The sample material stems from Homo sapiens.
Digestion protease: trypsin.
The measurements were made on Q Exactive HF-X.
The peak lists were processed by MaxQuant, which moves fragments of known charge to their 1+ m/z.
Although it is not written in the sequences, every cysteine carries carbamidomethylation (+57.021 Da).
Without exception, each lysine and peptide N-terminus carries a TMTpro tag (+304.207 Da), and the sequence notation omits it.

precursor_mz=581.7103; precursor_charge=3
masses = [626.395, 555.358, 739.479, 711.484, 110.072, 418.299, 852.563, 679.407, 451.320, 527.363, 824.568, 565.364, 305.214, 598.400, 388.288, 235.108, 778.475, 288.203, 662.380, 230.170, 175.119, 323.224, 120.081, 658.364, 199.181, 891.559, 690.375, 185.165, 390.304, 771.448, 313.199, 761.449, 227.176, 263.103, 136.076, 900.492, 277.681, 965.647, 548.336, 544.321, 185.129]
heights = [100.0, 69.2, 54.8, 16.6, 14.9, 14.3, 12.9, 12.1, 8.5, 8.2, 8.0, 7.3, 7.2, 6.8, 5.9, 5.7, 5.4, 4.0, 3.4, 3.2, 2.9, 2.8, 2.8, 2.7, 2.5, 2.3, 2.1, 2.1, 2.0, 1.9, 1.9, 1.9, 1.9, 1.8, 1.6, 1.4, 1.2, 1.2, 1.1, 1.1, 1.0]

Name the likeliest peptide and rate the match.
LHALILVNNK (prob. 99%)

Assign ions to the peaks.
110.072 = immonium H, 185.129 = int AL, 199.181 = int LI-CO, 227.176 = int LI, 305.214 = tag ion, 390.304 = a1, 418.299 = b1, 451.320 = y1, 527.363 = a2, 548.336 = y2-NH3, 555.358 = b2, 565.364 = y2, 598.400 = a3, 626.395 = b3, 662.380 = y3-NH3, 679.407 = y3, 711.484 = a4, 739.479 = b4, 761.449 = y4-NH3, 778.475 = y4, 824.568 = a5, 852.563 = b5, 891.559 = y5, 965.647 = b6

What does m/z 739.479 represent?
m/z 739.479 is b4: the first 4 residues (LHAL), charge 1+.

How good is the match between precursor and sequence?
Calculated m/z 581.7094 implies an error of +1.5 ppm.

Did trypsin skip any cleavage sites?
None were missed.

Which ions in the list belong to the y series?
y1, y2, y3, y4 and y5.